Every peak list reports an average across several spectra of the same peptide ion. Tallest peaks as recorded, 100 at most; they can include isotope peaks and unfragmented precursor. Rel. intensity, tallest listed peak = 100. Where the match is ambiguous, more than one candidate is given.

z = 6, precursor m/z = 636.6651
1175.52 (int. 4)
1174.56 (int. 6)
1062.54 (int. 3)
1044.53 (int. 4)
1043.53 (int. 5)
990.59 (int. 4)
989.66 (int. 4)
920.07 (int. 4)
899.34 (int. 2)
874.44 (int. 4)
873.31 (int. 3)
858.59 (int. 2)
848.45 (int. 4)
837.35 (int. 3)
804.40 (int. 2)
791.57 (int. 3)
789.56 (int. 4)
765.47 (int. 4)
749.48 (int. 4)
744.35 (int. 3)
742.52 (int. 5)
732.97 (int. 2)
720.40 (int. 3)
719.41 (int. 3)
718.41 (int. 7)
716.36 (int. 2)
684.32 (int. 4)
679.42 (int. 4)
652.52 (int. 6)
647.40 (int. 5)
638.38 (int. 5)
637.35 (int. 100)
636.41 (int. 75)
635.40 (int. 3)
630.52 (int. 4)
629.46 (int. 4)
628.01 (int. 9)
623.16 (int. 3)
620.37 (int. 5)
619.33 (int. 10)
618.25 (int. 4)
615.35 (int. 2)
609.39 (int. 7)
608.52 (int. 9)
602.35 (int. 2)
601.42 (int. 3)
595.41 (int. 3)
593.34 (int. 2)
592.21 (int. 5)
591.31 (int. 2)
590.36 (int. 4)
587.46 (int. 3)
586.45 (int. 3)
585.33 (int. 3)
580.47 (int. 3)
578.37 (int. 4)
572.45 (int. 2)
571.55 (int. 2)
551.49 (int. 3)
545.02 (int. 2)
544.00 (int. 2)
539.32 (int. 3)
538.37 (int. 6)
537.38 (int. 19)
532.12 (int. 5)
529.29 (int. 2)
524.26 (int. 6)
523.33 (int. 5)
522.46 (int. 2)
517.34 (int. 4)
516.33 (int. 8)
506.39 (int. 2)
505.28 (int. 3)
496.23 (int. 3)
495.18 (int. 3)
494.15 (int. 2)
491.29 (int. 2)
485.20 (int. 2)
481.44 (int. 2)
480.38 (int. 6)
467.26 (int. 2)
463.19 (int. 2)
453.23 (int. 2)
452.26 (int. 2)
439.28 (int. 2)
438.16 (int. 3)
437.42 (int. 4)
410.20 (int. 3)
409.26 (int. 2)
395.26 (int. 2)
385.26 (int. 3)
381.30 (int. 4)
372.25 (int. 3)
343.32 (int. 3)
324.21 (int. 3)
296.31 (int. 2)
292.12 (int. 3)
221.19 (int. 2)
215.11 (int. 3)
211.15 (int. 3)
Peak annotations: y3 (385.26); y4 (516.33); y5 (647.40); y6 (718.41); y7 (789.56); b7 (744.35); b8 (873.31); y12-H2O++ or b6-NH3 (628.01); y4 isotope (517.34); y6 isotope (719.41)
First choice: AC[+57.0215]LNDAVELAPGDTTLVPTGLAIHIADPSLAAMMLPR
Probability correct: 90%
Explained intensity: 9%; Backbone bonds with an ion: 7 of 36

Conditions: Sampled organism(s): Escherichia coli. Precursors were fragmented using HCD. Expect fragment mass errors of up to 0.5 m/z.